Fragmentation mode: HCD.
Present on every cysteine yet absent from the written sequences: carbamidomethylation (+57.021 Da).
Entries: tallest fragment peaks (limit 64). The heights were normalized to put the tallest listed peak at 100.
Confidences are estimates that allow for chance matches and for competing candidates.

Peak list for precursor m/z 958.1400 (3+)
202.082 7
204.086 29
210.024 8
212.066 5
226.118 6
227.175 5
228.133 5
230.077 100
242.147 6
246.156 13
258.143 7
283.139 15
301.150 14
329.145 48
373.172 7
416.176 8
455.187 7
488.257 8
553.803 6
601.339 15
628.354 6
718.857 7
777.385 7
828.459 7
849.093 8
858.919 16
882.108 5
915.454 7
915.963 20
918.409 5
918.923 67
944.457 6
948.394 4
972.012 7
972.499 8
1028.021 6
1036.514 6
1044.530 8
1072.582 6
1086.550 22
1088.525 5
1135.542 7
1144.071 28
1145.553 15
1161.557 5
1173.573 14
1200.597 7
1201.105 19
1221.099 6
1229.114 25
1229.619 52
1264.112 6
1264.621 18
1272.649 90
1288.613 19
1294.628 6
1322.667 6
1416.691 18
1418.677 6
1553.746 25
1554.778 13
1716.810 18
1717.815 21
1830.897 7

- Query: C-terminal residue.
  Arginine, i.e. R.

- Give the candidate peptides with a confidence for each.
  (+43.01)-DAVSGIDTQIIYHKDESENLLNQAR
Reliability: confident

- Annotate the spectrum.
  a2: 202.082
b2-H2O: 212.066
internal-II: 227.175
internal-NL: 228.133
b2: 230.077
internal-QI: 242.147
y2: 246.156
internal-AVS: 258.143
a3: 301.150
b3: 329.145
internal-KDE: 373.172
b4: 416.176
b5-H2O: 455.187
y4: 488.257
y5: 601.339
y13(2+): 777.385
y7: 828.459
y14(2+): 858.919
y15(2+): 915.454
y16(2+): 972.012
y9: 1044.530
y18(2+): 1086.550
y19-NH3(2+): 1135.542
y19(2+): 1144.071
y10: 1173.573
y20(2+): 1200.597
y20(2+) iso1: 1201.105
y21(2+): 1229.114
y21(2+) iso1: 1229.619
y22-NH3(2+): 1264.112
y22(2+): 1272.649
y11: 1288.613
y12: 1416.691
y13: 1553.746
y14: 1716.810
y14 iso1: 1717.815

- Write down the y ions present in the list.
  y2, y4, y5, y7, y9, y10, y11, y12, y13, y14, y15, y16, y18, y19, y20, y21 and y22.